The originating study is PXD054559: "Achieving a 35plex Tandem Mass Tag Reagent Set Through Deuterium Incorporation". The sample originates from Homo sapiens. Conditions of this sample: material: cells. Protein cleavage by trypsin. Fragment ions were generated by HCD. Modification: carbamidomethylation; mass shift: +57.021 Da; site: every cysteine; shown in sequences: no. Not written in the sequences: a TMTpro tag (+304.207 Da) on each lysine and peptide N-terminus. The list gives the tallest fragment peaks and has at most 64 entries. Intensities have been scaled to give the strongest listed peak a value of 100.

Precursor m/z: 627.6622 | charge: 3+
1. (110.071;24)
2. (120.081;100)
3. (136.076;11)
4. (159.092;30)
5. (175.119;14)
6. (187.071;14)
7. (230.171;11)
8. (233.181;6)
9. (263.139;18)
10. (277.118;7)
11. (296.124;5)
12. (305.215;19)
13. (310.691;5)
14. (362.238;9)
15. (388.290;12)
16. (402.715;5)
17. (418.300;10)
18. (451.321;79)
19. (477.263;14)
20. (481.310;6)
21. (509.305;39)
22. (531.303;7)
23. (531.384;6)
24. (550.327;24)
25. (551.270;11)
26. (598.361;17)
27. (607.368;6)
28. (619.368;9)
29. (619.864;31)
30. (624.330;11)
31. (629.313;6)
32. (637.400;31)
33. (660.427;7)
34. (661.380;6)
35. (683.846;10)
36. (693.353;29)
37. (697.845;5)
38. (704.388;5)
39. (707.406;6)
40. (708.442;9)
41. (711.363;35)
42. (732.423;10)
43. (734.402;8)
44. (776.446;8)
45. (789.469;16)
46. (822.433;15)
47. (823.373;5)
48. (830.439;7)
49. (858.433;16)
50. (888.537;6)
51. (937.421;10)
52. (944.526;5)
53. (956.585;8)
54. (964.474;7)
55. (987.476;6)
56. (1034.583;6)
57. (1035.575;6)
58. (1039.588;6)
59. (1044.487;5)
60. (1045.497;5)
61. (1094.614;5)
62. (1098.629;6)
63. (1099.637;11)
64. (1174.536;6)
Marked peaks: 120.081 (imm(F)); 159.092 (imm(W)); 187.071 (EG internal); 277.118 (FE internal); 305.215 (whole tag); 310.691 (y2-17^2); 362.238 (b1); 451.321 (y1); 477.263 (b2); 624.330 (b3); 637.400 (y2); 693.353 (b4-18); 708.442 (y3); 711.363 (b4); 830.439 (a5); 858.433 (b5); 987.476 (b6); 1044.487 (b7); 1045.497 (b7 M+1)
ID: GDFSFEGEAWK, probability 99%
Mods: only the fixed ones; Formula: C75[13C]14H127N15[15N]4O25; Mass error: +2.4 ppm; Intensity explained: 48%; Bonds covered: 10 of 10; Taxon: Homo sapiens; Stretches of unproven order: none